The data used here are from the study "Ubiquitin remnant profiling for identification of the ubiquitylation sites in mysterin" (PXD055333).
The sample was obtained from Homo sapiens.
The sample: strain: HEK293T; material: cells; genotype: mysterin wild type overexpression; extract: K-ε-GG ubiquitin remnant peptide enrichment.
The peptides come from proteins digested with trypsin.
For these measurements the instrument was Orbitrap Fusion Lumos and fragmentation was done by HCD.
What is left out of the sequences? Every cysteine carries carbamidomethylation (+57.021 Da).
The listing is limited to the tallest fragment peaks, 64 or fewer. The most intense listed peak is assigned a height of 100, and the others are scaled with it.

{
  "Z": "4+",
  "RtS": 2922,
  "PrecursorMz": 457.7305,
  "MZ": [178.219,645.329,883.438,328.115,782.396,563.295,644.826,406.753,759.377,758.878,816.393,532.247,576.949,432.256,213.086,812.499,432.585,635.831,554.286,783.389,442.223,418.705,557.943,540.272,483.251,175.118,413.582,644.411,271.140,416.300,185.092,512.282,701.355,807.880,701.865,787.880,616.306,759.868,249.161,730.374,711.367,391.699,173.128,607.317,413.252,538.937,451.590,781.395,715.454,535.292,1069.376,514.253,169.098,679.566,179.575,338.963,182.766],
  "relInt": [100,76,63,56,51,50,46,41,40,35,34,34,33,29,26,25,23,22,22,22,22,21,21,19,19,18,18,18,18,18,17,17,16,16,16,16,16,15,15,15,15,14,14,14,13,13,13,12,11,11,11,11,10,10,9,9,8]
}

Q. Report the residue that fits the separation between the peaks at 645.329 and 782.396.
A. Taking the difference yields 137.067, in agreement with histidine (H), residue mass 137.059.

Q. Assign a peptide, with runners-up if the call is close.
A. VPDDIYK[GG]THLENNR (near certain)

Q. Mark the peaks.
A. 175.118 is y1; 532.247 is y4; 645.329 is y5; 782.396 is y6; 391.699 is y6++; 883.438 is y7; 442.223 is y7++; 563.295 is y8++; 644.826 is y9++; 701.355 is y10++; 758.878 is y11++; 816.393 is y12++; 576.949 is y13+++; 540.272 is b5; 554.286 is y8-H2O++; 807.880 is y12-NH3++; 185.092 is internal-PD-CO; 213.086 is internal-PD; 328.115 is internal-PDD; 759.377 is y11++ M+1

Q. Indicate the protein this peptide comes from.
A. 26S proteasome non-ATPase regulatory subunit 2 (PSMD2, Q13200), residues 344 to 357.

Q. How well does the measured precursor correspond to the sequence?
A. Theoretical m/z 457.7301; mass error +1.0 ppm.